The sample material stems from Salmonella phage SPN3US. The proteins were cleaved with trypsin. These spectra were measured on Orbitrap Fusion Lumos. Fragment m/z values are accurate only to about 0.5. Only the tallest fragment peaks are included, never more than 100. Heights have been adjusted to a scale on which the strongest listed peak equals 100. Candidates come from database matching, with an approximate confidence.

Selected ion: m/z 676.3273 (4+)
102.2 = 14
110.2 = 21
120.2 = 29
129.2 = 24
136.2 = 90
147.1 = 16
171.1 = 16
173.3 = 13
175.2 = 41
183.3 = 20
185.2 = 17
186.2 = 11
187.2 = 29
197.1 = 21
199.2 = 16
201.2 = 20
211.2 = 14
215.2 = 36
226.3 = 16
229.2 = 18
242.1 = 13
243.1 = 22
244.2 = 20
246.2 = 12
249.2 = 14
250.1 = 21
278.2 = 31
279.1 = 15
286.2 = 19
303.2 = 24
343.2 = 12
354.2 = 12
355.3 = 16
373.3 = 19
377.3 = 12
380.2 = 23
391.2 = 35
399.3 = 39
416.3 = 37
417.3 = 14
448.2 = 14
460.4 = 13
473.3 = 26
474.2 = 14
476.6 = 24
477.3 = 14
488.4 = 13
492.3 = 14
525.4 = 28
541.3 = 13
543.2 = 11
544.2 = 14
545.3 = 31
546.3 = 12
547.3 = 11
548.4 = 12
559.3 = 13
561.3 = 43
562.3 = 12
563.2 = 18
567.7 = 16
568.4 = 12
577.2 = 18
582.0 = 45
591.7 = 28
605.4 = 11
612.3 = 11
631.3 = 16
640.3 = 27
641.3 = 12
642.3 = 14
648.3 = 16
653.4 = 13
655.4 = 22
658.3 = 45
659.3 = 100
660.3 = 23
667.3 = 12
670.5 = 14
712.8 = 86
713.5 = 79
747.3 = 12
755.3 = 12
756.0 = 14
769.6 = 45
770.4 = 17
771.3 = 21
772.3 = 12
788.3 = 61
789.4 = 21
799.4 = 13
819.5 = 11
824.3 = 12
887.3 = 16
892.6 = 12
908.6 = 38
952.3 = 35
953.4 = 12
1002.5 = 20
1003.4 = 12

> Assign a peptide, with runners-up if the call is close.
{"LEHYSGHQPIFDLYDVENEIQR": "99%"}

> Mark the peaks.
mz,ion
659.3,y5
136.2,imm. Y
712.8,b12++
788.3,y6
582.0,b10++
769.6,b13++
175.2,y1
908.6,b15++
416.3,y3
215.2,a2
952.3,b8
545.3,y4
120.2,imm. F
303.2,y2
380.2,b3
660.3,y5 M+1
655.4,b11++
243.1,b2
789.4,y6 M+1
110.2,imm. H
771.3,y6-NH3 or y12++
1002.5,y8
887.3,y7
417.3,y3 M+1
824.3,b7
1003.4,y8 M+1
953.4,b8 M+1
546.3,y4 M+1
612.3,b5-H2O
543.2,b4

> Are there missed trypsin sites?
Zero missed sites.

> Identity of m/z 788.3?
Identity of m/z 788.3: y6 - the last 6 residues (ENEIQR), charge 1+.

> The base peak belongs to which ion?
m/z 659.3 is labelled y5, which refers to the last 5 residues (NEIQR), charge 1+.

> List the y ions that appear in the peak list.
y1, y2, y3, y4, y5, y6, y7 and y8.